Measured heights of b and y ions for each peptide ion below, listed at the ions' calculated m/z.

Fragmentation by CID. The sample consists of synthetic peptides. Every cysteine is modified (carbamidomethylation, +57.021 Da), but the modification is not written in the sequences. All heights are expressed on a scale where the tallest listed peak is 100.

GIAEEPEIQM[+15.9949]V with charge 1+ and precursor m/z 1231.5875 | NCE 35
<peaks>
[393.18, 3] <y(3)>
[500.24, 2] <b(5)>
[506.26, 2] <y(4)>
[597.29, 2] <b(6)>
[726.33, 13] <b(7)>
[732.36, 100] <y(6)>
[839.41, 46] <b(8)>
[861.40, 8] <y(7)>
[967.47, 29] <b(9)>
[990.44, 5] <y(8)>
[1061.48, 13] <y(9)>
[1114.51, 33] <b(10)>
</peaks>

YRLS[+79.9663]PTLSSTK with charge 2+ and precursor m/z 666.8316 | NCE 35
<peaks>
[248.16, 4] <y(2)>
[320.17, 13] <b(2)>
[335.19, 6] <y(3)>
[422.22, 27] <y(4)>
[433.26, 10] <b(3)>
[450.71, 5] <y(8)^2>
[456.22, 1] <b(7)^2>
[535.31, 12] <y(5)>
[585.30, 2] <y(10)^2>
[600.25, 34] <b(4)>
[636.36, 3] <y(6)>
[697.31, 2] <b(5)>
[733.41, 100] <y(7)>
[798.35, 1] <b(6)>
[900.41, 11] <y(8)>
[911.44, 6] <b(7)>
[998.47, 2] <b(8)>
[1013.49, 7] <y(9)>
[1169.59, 1] <y(10)>
[1186.55, 2] <b(10)>
</peaks>

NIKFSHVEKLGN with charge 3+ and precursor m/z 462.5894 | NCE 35
<peaks>
[228.13, 10] <b(2)>
[252.15, 3] <b(4)^2>
[303.17, 3] <y(3)>
[330.19, 12] <y(6)^2>
[356.23, 6] <b(3)>
[364.20, 34] <b(6)^2>
[398.72, 12] <y(7)^2>
[413.73, 13] <b(7)^2>
[431.26, 10] <y(4)>
[442.24, 36] <y(8)^2>
[478.25, 5] <b(8)^2>
[515.77, 21] <y(9)^2>
[542.30, 8] <b(9)^2>
[560.30, 34] <y(5)>
[579.82, 100] <y(10)^2>
[590.33, 9] <b(5)>
[598.84, 1] <b(10)^2>
[627.35, 12] <b(11)^2>
[636.36, 29] <y(11)^2>
[659.37, 26] <y(6)>
[727.39, 12] <b(6)>
[883.46, 1] <y(8)>
</peaks>

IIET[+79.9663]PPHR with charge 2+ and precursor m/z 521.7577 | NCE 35
<peaks>
[175.12, 5] <y(1)>
[227.18, 31] <b(2)>
[253.65, 4] <y(4)^2>
[312.18, 4] <y(2)>
[344.15, 1] <y(5)^2>
[356.22, 7] <b(3)>
[408.67, 12] <y(6)^2>
[409.23, 5] <y(3)>
[434.70, 3] <b(7)^2>
[465.22, 29] <y(7)^2>
[506.28, 100] <y(4)>
[537.23, 8] <b(4)>
[634.28, 1] <b(5)>
[687.30, 16] <y(5)>
[816.34, 81] <y(6)>
[868.40, 7] <b(7)>
[929.42, 3] <y(7)>
</peaks>

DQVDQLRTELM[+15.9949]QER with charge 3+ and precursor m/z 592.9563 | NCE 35
<peaks>
[244.09, 16] <b(2)>
[343.16, 6] <b(3)>
[428.22, 2] <b(7)^2>
[432.22, 2] <y(3)>
[458.19, 2] <b(4)>
[539.77, 9] <y(8)^2>
[543.26, 4] <b(9)^2>
[579.26, 3] <y(4)>
[586.25, 2] <b(5)>
[660.34, 7] <y(10)^2>
[692.34, 5] <y(5)>
[699.33, 2] <b(6)>
[717.85, 60] <y(11)^2>
[767.39, 100] <y(12)^2>
[801.88, 1] <b(13)^2>
[922.43, 2] <y(7)>
</peaks>

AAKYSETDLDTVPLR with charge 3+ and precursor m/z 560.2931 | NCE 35
<peaks>
[175.12, 1] <y(1)>
[193.13, 2] <y(3)^2>
[217.62, 1] <b(4)^2>
[242.67, 2] <y(4)^2>
[271.18, 5] <b(3)>
[288.20, 1] <y(2)>
[293.19, 2] <y(5)^2>
[350.70, 3] <y(6)^2>
[376.18, 1] <b(7)^2>
[385.26, 100] <y(3)>
[407.25, 5] <y(7)^2>
[433.70, 10] <b(8)^2>
[434.24, 5] <b(4)>
[464.76, 2] <y(8)^2>
[484.32, 20] <y(4)>
[490.24, 44] <b(9)^2>
[515.28, 3] <y(9)^2>
[521.27, 3] <b(5)>
[547.75, 27] <b(10)^2>
[579.80, 2] <y(10)^2>
[585.37, 27] <y(5)>
[598.28, 18] <b(11)^2>
[647.81, 33] <b(12)^2>
[650.31, 6] <b(6)>
[696.34, 6] <b(13)^2>
[700.40, 34] <y(6)>
[704.85, 1] <y(12)^2>
[751.36, 6] <b(7)>
[752.88, 2] <b(14)^2>
[768.90, 2] <y(13)^2>
[813.48, 2] <y(7)>
[866.39, 30] <b(8)>
[979.47, 7] <b(9)>
[1094.50, 2] <b(10)>
</peaks>

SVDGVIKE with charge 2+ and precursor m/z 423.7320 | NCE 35
<peaks>
[148.06, 13] <y(1)>
[187.11, 30] <b(2)>
[276.16, 15] <y(2)>
[302.13, 7] <b(3)>
[330.68, 1] <y(6)^2>
[350.21, 8] <b(7)^2>
[359.16, 1] <b(4)>
[389.24, 17] <y(3)>
[458.22, 8] <b(5)>
[488.31, 3] <y(4)>
[545.33, 12] <y(5)>
[571.31, 15] <b(6)>
[660.36, 100] <y(6)>
[699.40, 24] <b(7)>
</peaks>